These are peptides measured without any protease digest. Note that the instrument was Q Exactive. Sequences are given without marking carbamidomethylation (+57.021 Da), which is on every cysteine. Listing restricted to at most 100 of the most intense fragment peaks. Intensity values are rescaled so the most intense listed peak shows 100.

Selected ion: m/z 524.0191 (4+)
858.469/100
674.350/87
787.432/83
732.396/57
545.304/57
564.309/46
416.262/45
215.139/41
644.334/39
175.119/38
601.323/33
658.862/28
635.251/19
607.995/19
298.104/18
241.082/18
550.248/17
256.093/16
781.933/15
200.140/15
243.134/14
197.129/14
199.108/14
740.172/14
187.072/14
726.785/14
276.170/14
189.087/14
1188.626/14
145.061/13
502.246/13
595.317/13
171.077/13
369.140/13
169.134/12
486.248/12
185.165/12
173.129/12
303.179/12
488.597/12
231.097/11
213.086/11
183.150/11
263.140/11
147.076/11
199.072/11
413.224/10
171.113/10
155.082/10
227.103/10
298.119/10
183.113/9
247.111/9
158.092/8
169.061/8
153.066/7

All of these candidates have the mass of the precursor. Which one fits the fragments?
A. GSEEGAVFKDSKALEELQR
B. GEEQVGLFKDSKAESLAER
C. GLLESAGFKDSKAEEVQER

The answer is GSEEGAVFKDSKALEELQR, option A.

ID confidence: 99%
Peaks accounted for: y7 = 858.469, y5 = 674.350, y6 = 787.432, y12^2 = 732.396, y4 = 545.304, y15^3 = 564.309, y3 = 416.262, internal LE-28 = 215.139, y1 = 175.119, y11^2 = 658.862, b3-18 = 256.093, y13^2 = 781.933, internal KA = 200.140, internal LE = 243.134, internal EG = 187.072, internal FK = 276.170, y10 = 1188.626, b2 = 145.061, y2 = 303.179, y12^3 = 488.597, internal AV = 171.113, y1-17 = 158.092, internal EG-18 = 169.061